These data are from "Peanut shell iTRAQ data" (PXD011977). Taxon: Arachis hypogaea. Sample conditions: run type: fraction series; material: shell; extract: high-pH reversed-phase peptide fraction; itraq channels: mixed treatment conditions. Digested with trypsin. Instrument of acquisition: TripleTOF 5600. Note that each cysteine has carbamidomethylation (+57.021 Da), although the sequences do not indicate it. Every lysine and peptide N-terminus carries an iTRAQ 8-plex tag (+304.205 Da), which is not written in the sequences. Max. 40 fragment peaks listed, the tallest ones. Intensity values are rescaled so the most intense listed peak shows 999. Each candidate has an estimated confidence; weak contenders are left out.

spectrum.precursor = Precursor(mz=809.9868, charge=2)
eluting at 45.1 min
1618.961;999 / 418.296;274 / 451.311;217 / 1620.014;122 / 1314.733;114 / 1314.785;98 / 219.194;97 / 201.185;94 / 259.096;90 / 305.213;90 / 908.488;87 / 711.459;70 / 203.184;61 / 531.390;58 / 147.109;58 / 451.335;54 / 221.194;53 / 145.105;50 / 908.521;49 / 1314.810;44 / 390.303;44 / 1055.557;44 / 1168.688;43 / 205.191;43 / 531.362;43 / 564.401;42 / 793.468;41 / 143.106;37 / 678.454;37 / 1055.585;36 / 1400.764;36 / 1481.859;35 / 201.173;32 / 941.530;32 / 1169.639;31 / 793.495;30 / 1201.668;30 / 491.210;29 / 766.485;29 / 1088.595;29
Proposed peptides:
1. LLFDDFIK - 99%
PTMs: only the fixed ones
Intensity explained: 60%
From protein: Hydroxymethylglutaryl-CoA synthase (Ahy_B05g079165, A0A444Z990)
Position in protein: 261-268
Protein's organism: Arachis hypogaea
Stretches of unproven order: none
Interpreted peaks: whole tag 305.21 | a1 390.30 | b1 418.30 | y1 451.31 | internal LFDD 491.21 | b2 531.39 | y2 564.40 | b3 678.45 | y3 711.46 | b4 793.47 | b5 908.49 | y5 941.53 | b6 1055.59 | y6 1088.60 | y7 1201.67 | prec 1618.96